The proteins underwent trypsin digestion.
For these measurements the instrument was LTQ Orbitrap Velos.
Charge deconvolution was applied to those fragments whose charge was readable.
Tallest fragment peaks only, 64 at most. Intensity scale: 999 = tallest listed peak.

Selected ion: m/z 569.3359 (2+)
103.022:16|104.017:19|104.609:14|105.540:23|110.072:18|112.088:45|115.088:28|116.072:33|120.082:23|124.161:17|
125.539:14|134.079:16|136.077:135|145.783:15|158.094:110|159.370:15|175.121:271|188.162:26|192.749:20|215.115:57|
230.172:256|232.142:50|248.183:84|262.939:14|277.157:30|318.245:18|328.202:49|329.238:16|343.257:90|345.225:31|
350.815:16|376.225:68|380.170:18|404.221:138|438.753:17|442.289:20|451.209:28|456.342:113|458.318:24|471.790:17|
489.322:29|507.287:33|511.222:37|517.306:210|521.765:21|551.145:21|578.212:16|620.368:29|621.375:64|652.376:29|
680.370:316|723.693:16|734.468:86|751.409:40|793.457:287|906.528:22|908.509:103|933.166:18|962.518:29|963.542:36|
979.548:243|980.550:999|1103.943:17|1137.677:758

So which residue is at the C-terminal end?
That is arginine (R).

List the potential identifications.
{"[TMT6plex]-C[Propionamide]LYLIGR": 0.99}

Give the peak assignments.
y1	175.121
y2	232.142
y3	345.225
y4	458.318
y5	621.375
y6	734.468
b1	404.221
b2	517.306
b3	680.370
b4	793.457
b5	906.528
y1-NH3	158.094
y2-NH3	215.115
y3-NH3	328.202
a1	376.225
a3	652.376
parent	1137.677
R-NH3 immonium	112.088
Y immonium	136.077
whole tag	230.172

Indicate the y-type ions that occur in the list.
y1, y2, y3, y4, y5 and y6.